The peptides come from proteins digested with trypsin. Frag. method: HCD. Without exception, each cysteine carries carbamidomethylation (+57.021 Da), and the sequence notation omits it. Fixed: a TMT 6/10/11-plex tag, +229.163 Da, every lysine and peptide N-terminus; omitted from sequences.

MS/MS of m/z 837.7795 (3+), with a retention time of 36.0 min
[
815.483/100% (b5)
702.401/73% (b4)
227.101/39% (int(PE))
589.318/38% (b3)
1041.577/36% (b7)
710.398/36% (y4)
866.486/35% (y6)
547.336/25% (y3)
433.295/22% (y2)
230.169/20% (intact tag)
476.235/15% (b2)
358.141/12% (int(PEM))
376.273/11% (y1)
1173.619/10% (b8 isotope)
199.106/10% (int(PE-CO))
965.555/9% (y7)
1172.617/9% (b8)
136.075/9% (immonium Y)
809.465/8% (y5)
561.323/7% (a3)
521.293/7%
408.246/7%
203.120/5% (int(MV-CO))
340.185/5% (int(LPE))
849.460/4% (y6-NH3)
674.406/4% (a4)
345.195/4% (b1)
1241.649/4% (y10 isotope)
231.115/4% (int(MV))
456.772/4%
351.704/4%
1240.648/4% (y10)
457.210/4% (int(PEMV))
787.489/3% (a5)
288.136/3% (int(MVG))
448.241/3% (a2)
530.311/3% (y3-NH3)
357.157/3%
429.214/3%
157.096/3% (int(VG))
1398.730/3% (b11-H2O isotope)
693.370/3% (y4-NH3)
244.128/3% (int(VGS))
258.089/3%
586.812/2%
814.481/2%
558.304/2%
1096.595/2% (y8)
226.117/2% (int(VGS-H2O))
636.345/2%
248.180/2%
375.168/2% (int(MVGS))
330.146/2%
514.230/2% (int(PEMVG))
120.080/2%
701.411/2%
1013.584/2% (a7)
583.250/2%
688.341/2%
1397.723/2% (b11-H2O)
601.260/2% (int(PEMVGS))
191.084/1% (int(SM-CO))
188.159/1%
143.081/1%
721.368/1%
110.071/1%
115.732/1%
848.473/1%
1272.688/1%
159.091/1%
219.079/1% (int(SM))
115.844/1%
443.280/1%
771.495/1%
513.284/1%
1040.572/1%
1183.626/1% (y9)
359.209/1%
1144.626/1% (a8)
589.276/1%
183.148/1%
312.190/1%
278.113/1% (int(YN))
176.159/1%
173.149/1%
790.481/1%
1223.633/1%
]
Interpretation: DMIILPEMVGSMVGVYNGK (prob. 99%)
Molecular formula: C106[13C]8H189N23[15N]2O31S3
Backbone bonds with an ion: 17 of 18
Measured neutral mass: 2510.317 Da